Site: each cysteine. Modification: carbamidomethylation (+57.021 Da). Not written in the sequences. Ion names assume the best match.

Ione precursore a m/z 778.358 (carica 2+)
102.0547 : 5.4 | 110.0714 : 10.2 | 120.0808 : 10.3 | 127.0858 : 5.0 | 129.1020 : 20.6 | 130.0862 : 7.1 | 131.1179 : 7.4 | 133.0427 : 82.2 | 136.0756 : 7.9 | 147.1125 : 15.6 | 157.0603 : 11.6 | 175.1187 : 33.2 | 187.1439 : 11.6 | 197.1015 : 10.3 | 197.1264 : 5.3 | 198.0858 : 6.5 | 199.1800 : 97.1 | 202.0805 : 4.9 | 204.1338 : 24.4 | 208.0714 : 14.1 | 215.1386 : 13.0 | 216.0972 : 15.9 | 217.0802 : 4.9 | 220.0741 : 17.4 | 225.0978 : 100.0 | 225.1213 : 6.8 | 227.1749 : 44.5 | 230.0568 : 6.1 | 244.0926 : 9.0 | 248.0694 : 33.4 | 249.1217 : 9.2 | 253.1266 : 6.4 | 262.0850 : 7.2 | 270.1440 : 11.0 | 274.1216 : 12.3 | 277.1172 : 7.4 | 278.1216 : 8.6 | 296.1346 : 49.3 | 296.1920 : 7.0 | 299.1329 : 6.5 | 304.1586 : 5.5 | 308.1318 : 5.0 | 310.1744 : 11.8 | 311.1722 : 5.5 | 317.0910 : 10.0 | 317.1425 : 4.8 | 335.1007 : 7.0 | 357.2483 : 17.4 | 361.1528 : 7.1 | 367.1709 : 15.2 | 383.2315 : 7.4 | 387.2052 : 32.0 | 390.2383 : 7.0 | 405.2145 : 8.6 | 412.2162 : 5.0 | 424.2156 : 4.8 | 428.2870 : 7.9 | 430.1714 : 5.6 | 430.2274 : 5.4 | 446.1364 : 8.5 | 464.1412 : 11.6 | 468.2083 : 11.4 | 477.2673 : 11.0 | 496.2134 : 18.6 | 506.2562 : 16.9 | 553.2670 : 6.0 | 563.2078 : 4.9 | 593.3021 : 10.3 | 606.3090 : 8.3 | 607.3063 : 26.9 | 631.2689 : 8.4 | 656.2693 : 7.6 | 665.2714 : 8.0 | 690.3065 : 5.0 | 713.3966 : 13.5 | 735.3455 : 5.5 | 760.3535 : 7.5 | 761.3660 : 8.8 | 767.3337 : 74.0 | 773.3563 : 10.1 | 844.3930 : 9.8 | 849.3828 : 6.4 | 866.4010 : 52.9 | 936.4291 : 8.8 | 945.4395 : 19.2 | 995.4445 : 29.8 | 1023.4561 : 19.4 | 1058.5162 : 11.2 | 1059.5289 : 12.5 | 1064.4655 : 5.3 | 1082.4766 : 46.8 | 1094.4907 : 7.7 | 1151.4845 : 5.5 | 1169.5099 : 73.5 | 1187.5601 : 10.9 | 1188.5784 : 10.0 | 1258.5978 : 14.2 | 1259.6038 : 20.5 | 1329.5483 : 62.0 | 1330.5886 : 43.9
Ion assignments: 175.12: y1 +R, 304.16: y2 +E, 506.26: y4 +TT, 607.31: y5 +T, 767.33: y6 +C, 866.40: y7 +V, 995.44: y8 +E, 1082.48: y9 +S, 1169.51: y10 +S, 1329.55: y11 +C, 665.27: y11 2+, 227.17: b2 +LL, 387.21: b3 +C, 690.31: b6 +SSE, 849.38: y7-NH3, 1064.47: y9-H2O, 656.27: y11-H2O 2+, 199.18: a2, 317.09: int. CSS-H2O, 335.10: int. CSS, 361.15: int. LCS, 464.14: int. CSSE, 102.05: imm E, 133.04: imm C(cam)
Ranking:
- LLCSSEVCTTTER (confidence 0.99)
Modifications: only the fixed ones | Elemental formula: C61H106N18O25S2 | Calculated monoisotopic mass: 1554.7018 Da | Explained intensity: 44% | Bond coverage: 10 of 12 | Protein's organism: Arabidopsis thaliana
Likely also present: SHAAELTAGYYNTR (2+), giving 225.10: b2, 296.13: b3, 367.17: b4, 496.21: b5, 773.36: y6, 844.39: y7, 945.44: y8, 1187.56: y10, 1258.60: y11

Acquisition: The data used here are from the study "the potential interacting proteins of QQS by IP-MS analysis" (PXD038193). The sample was sourced from Arabidopsis thaliana. Conditions of this sample: material: anthers; time: flower stage 12-15; genotype: QQS overexpression (35S:QQS-Flag); extract: anti-FLAG immunoprecipitation. Proteins were subjected to digestion with trypsin. Data were collected with HCD fragmentation on LTQ.